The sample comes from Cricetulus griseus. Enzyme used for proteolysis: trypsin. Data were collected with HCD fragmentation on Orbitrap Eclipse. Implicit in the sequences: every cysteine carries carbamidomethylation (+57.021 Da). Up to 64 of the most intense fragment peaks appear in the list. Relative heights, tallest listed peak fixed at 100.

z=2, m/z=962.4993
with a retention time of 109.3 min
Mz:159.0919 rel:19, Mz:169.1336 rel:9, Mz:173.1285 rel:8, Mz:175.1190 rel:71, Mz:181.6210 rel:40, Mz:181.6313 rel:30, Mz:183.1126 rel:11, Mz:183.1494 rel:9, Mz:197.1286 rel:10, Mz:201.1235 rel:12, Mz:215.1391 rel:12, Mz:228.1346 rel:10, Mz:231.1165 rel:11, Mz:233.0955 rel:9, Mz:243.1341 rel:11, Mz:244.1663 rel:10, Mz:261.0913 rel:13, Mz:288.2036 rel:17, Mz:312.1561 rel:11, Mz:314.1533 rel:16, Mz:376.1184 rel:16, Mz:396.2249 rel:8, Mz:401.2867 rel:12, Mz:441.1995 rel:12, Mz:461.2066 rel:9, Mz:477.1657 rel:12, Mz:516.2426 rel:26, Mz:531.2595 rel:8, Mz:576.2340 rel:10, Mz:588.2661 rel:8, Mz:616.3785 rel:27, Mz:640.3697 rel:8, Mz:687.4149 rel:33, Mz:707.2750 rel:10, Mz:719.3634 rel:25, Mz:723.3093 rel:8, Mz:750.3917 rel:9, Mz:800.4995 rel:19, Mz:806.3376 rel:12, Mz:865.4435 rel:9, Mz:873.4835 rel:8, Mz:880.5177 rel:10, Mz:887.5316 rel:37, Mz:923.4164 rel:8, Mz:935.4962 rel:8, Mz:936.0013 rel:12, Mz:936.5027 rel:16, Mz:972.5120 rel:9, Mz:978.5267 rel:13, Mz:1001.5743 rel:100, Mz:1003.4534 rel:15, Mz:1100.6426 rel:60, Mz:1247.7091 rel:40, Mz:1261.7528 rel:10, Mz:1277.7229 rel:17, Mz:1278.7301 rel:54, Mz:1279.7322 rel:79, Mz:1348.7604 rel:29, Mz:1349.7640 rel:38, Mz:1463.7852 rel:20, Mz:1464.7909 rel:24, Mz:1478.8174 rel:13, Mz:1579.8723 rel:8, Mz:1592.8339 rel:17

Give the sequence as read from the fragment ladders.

The precursor at m/z 962.4993, charge 2+, has a neutral mass of 1922.984 Da.

Series: y; read from: C-terminus; start: water plus a proton (19.018):
y1 175.1190: +156.1012 = R
y2 288.2036: +113.0846 = L/I
y3 401.2867: +113.0831 = L/I
y5 616.3785: +215.0918 = a mass that would fit N + T, or Q + S
y6 687.4149: +71.0364 = A
y7 800.4995: +113.0846 = L/I
y8 887.5316: +87.0321 = S
y9 1001.5743: +114.0427 = N
y10 1100.6426: +99.0683 = V
y11 1247.7091: +147.0665 = F
y12 1348.7604: +101.0513 = T
y13 1463.7852: +115.0248 = D
y14 1592.8339: +129.0487 = E
From the final y ion to the full peptide (MH+): 331.16 = residues left unassigned

From the N-terminus, the b series, with one proton (1.007) as its origin:
b2 201.1235: +200.1162 = a mass that would fit L/I + S, or T + V
b4 461.2066: +260.0831 = a mass that would fit E + M
b5 576.2340: +115.0274 = D
b ion 923.4164: +347.1824 = residues left unassigned

The complement of y 1592.8339 lies 131.04 from b 201.1235: M

These steps get as far as [200.1162]MEDTFVNSLA[215.0918]LLR, leaving the gaps open. Any L could be I.

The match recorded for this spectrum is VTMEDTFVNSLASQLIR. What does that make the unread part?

VT accounts for the 200.1162 gap (calc. 200.116).
SQ accounts for the 215.0918 gap (calc. 215.091).
Total: 1922.977 Da calculated, 1922.984 Da from the precursor.

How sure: confident
Assigned peaks: 1001.5743 is y9 | 175.1190 is y1 | 1100.6426 is y10 | 1247.7091 is y11 | 1349.7640 is y12 13C | 887.5316 is y8 | 687.4149 is y6 | 1348.7604 is y12 | 616.3785 is y5 | 1464.7909 is y13 13C | 1463.7852 is y13 | 800.4995 is y7 | 1592.8339 is y14 | 288.2036 is y2 | 314.1533 is b3-H2O | 376.1184 is int MED | 261.0913 is int ME | 201.1235 is b2 | 401.2867 is y3 | 477.1657 is int TMED | 806.3376 is b7-H2O | 183.1126 is b2-H2O | 576.2340 is b5 | 461.2066 is b4 | 233.0955 is int TM | 923.4164 is b8 | 173.1285 is a2